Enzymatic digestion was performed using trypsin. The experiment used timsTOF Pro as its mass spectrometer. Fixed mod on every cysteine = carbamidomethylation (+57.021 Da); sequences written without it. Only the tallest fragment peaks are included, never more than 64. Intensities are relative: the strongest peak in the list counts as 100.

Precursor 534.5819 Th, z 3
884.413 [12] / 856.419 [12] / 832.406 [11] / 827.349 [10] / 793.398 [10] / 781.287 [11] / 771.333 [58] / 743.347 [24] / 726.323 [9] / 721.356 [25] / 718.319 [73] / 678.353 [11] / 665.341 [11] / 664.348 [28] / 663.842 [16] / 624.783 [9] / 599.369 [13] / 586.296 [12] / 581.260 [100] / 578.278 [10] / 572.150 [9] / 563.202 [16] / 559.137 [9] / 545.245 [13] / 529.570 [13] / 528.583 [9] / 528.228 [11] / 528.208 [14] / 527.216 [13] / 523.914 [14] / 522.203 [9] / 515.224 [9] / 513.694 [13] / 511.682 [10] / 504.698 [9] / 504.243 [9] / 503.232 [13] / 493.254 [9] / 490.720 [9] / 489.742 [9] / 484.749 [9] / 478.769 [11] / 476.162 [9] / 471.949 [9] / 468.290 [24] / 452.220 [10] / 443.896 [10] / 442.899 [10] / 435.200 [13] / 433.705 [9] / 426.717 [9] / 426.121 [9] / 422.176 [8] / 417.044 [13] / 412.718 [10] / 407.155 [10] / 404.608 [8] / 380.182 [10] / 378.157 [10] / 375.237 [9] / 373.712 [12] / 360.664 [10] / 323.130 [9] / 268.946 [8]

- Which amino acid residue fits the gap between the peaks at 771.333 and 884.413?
  gap=113.080; residue=leucine or isoleucine (L/I); residue mass=113.084

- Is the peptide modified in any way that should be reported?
  The answer is no.

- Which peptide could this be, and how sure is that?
  CDIRPEIHENYR, 99%

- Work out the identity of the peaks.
  433.705  b7-18^2
435.200  y3-17
442.899  y10^3
452.220  y3
528.583  precursor-18^3
545.245  b4
581.260  y4
663.842  y10^2
718.319  y5
721.356  y11^2
771.333  b6
856.419  a7
884.413  b7